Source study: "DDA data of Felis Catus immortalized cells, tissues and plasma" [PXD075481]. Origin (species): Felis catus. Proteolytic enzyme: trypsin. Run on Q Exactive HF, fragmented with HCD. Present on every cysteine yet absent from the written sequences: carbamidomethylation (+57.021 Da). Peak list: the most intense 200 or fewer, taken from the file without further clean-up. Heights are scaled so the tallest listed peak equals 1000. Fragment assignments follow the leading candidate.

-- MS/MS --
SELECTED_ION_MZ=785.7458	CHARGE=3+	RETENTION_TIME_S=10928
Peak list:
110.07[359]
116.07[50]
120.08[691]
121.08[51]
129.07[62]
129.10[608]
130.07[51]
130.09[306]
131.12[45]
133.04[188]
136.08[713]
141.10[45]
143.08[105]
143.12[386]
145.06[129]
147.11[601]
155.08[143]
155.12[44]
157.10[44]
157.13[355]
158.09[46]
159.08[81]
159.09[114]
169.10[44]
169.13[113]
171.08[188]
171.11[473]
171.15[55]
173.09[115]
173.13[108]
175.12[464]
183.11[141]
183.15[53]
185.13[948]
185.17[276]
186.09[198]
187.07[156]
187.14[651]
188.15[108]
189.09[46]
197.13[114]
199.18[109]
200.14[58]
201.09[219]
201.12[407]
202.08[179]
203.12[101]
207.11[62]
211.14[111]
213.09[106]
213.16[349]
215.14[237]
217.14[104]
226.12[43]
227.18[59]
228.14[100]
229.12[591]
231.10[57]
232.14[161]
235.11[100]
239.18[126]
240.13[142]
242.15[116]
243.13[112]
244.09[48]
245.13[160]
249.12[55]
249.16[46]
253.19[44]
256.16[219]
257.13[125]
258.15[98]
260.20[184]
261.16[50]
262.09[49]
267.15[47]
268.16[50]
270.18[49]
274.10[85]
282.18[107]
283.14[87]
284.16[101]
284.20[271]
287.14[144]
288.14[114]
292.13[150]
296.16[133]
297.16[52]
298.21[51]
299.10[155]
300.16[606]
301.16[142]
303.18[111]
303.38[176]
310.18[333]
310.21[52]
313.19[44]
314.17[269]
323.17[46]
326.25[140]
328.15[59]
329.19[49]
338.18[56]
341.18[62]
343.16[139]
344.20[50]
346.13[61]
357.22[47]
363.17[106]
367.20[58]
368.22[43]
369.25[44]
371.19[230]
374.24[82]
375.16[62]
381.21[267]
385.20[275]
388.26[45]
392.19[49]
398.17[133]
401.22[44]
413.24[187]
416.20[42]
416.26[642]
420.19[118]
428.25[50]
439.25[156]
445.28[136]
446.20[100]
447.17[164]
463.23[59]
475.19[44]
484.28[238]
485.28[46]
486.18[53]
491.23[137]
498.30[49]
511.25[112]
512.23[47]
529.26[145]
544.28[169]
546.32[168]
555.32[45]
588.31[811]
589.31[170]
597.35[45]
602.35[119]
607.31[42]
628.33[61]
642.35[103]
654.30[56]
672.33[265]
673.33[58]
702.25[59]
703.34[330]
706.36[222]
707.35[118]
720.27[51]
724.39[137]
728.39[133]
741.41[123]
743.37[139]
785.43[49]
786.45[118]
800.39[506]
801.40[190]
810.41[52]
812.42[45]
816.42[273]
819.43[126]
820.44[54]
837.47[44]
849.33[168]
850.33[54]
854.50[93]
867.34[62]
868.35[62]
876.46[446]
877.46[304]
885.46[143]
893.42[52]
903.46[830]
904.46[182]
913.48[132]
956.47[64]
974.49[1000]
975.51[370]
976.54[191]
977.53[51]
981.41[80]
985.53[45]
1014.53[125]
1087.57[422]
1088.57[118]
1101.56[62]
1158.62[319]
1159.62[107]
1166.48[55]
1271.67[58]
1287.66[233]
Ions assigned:
147.11  y(1)
310.18  y(2)
381.21  y(3)
544.28  y(4)
672.33  y(6)
743.37  y(7)
800.39  y(8)
913.48  y(9)
1014.53  y(10)
1101.56  y(11)
1271.67  y(13)
229.12  b(2)
343.16  b(3)
529.26  b(5)
642.35  b(6)
741.41  b(7)
854.50  b(8)
985.53  b(9)
129.10  y(1)-H2O
130.09  y(1)-NH3
328.15  y(6)-NH3++
392.19  y(8)-NH3++
511.25  b(5)-H2O
512.23  b(5)-NH3
724.39  b(7)-NH3
837.47  b(8)-NH3
201.12  a(2)
136.08  immonium Y
801.40  y(8) isotope
Assignment: IDNSVLVLMVGLSTIGAGAYAYK - highly likely, 90%
Mods: none; Elemental formula: C107H175N25O32S; Precursor error: -17.0 ppm; Cleavages seen: 18 of 22; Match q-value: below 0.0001; Taxon: Felis catus; Precursor neutral mass: 2354.216 Da; Stretches of unproven order: I1-D2, S4-V5, G11-L12, G18-A19
Apparently also in the isolation window: LAVEALASLDGDLAGR, charge 2, m/z 785.92; its peaks: y(1) 175.12, b(2) 185.13, y(2) 232.14, b(3) 284.20, y(3) 303.18, b(4) 413.24, y(4) 416.26, y(6) 588.31, y(7) 703.34, y(8) 816.42, y(9) 903.46, y(10) 974.49, y(11) 1087.57, y(12) 1158.62